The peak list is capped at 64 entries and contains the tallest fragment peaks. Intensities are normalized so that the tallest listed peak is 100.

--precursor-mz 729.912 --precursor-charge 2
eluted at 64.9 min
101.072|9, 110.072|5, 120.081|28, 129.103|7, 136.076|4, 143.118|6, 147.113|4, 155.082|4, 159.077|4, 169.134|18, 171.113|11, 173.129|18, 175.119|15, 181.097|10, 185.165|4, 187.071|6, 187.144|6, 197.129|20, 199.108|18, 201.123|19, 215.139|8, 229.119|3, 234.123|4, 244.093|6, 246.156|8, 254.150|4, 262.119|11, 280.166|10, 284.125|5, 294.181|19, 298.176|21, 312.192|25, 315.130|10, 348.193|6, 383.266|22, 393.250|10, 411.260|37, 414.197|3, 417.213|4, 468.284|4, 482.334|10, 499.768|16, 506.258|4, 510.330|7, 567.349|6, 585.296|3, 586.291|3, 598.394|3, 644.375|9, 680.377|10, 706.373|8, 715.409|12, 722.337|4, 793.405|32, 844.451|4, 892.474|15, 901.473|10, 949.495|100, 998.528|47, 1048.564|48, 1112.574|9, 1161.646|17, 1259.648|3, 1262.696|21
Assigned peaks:
a(2) 169.13
internal PT-CO 171.11
y(1) 175.12
internal PT-H2O 181.10
internal TL-CO 187.14
b(2) 197.13
internal PT 199.11
internal TL 215.14
b(3)-H2O 280.17
internal PTL-H2O 294.18
b(3) 298.18
internal PTL 312.19
a(4) 383.27
b(4)-H2O 393.25
b(4) 411.26
internal PTLVG 468.28
a(5) 482.33
y(4) 506.26
b(5) 510.33
b(6) 567.35
y(13)^2 680.38
y(6) 706.37
y(7) 793.41
y(8) 892.47
y(9) 949.50
y(10) 1048.56
y(11) 1161.65
y(12) 1262.70
Candidate: VPTLVGVSSLTTER (confidence 99%)
Mods: none; Intensity explained: 63%; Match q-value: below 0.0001; Organism: Myxococcus xanthus; Stretches of unproven order: S9-L10, T11-E13
Likely also present: SLFNPGEAGLVEAR, charge 2, m/z 730.39; its peaks: b(2) 201.12, y(2) 246.16, b(3) 348.19, y(6) 644.38, y(7) 715.41, y(8) 844.45, y(9) 901.47, y(10) 998.53, y(11) 1112.57

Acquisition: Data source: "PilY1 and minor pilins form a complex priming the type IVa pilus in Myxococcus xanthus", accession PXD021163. The sample was prepared from Myxococcus xanthus DK 1622. Conditions of this sample: strain: DK1622 derivative. Digested with trypsin. Instrument for these spectra: Q Exactive.